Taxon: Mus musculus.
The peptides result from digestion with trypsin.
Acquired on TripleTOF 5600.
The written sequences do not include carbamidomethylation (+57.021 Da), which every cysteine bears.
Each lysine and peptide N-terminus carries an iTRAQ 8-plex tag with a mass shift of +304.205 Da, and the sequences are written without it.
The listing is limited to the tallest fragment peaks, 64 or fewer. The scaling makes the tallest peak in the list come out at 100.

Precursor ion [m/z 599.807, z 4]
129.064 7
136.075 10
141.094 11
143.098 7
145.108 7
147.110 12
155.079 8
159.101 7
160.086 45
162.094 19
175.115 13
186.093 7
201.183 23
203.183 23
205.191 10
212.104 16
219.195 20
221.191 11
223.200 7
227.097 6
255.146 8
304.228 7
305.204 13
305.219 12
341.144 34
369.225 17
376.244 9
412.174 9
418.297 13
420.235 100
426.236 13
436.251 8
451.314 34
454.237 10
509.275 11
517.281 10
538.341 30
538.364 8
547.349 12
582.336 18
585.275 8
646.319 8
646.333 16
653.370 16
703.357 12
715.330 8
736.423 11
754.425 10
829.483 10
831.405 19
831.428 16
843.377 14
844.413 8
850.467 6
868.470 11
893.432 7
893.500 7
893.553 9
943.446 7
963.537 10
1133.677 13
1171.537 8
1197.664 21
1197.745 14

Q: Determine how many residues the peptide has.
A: 18 amino acid residues.

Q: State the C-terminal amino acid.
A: K, lysine.

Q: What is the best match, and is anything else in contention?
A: DPEGQPGGELMLGGTDSK, 99%

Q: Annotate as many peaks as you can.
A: 341.144 is int. PGGE; 420.235 is b1; 451.314 is y1; 517.281 is b2; 538.341 is y2; 646.333 is b3; 653.370 is y3; 703.357 is b4; 736.423 is y4-H2O; 754.425 is y4; 831.405 is b5; 850.467 is y6-H2O; 868.470 is y6; 963.537 is y7-H2O; 1171.537 is b9

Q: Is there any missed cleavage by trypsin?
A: Missed sites: 0.